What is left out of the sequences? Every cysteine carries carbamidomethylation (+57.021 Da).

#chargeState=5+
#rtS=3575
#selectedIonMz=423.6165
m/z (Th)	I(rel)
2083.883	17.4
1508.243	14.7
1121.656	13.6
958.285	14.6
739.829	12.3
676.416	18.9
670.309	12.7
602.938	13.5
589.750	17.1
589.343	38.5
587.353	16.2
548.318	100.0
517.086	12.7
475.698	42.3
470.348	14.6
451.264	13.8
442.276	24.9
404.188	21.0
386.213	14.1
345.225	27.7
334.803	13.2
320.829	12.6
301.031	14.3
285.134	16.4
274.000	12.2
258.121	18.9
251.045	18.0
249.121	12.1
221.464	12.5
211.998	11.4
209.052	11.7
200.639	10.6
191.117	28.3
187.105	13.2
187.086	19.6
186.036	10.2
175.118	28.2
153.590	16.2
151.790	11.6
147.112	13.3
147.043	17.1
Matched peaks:
y1 +R 175.12
y3 +LY 451.26
y4 +P 548.32
y5 +K 676.42
b2 +HF 285.13
b7^2 475.70
b9^2 +VE 589.75
Rank 1: HFEHFHDVEFIKPLYR 90%
Mods: none
Molecular formula: C102H140N26O24
Explained intensity: 30%
Bond coverage: 7 of 15
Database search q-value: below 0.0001
Taxon: Nitrospira moscoviensis
Neutral mass: 2113.046 Da
Order not shown by the fragments: H1-F2, E3-D7, V8-E9, F10-I11, L14-Y15

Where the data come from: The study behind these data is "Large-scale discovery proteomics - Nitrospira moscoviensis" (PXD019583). The sample under study is from Nitrospira moscoviensis. Recorded for this sample: run type: fraction series; strain: M-1; genome: NZ_CP011801.1; material: cells; medium: NOB mineral salts medium with nitrite; setting: membrane bioreactor, steady state; extract: soluble protein fraction, high pH reversed-phase fractionated; fraction: high pH fraction 8. Digestion: trypsin. Instrument = Q Exactive.